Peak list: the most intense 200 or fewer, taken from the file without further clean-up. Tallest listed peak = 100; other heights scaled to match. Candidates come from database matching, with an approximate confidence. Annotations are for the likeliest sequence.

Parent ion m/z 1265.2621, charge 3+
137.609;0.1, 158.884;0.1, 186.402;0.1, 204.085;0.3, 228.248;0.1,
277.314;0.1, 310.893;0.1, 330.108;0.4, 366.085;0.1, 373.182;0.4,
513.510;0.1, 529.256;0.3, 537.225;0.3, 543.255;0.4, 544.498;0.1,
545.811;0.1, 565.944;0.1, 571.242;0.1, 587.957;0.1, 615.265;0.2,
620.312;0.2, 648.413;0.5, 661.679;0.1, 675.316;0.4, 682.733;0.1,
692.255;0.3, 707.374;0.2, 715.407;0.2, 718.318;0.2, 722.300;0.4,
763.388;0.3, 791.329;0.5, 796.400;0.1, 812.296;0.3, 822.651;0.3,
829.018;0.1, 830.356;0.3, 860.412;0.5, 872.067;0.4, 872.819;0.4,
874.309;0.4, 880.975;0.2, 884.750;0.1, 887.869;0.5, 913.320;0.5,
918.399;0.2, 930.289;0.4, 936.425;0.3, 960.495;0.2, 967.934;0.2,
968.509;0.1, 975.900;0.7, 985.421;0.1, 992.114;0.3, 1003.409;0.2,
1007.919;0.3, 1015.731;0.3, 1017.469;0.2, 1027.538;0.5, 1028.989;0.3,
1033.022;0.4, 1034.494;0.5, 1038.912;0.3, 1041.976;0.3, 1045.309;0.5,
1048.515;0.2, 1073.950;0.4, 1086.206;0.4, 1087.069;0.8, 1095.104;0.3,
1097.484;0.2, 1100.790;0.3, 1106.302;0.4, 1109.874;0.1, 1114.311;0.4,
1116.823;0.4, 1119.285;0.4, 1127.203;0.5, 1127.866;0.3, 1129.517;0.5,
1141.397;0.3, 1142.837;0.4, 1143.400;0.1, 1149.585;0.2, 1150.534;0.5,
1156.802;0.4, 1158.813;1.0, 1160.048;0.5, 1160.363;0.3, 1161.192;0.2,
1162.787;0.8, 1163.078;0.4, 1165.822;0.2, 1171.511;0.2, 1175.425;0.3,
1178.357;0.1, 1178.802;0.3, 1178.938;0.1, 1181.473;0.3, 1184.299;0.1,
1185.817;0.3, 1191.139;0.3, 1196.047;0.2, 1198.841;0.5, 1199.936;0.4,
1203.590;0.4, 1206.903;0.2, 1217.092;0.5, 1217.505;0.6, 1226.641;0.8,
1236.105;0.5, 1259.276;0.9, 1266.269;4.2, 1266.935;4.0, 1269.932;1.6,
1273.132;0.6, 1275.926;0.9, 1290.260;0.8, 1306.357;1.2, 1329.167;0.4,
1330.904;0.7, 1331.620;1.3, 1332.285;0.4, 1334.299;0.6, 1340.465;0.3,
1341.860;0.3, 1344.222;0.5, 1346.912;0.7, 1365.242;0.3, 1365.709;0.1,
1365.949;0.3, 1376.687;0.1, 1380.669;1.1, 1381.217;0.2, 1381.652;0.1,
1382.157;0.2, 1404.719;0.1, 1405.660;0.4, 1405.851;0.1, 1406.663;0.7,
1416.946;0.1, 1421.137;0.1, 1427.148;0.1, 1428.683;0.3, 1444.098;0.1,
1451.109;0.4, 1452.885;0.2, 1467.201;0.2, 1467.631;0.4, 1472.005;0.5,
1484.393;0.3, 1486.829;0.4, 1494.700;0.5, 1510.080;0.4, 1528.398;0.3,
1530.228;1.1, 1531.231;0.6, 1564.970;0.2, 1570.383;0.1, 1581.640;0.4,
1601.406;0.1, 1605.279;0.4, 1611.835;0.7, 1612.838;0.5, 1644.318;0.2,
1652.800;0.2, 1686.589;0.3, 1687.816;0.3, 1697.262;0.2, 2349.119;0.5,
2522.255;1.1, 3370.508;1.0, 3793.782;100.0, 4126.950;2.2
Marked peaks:
620.312: y5+
960.495: y8+
1611.835: y15+
1028.989: y19++
1160.048: y21++
1380.669: y25++
1494.700: y27++
1530.228: y28++
1034.494: b9+
571.242: b5-NH3+
718.318: b6-NH3+
918.399: b8-NH3+
1017.469: b9-NH3+
1259.276: precursor-H2O+++
3793.782: precursor+
1612.838: y15+ isotope
First choice: NPVNYFAEVEQIAFDPSNM[Oxidation]PPGIEASPDKM[Oxidation]LQGR (60%)
Measured neutral mass: 3792.764 Da

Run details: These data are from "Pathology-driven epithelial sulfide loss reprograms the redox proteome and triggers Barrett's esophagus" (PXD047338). Biological source: Homo sapiens. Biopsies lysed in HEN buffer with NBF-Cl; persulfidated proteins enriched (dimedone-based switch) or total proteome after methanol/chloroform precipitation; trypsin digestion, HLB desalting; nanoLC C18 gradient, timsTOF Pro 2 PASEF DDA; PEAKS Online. Protease used: trypsin. Which instrument? timsTOF Pro 2.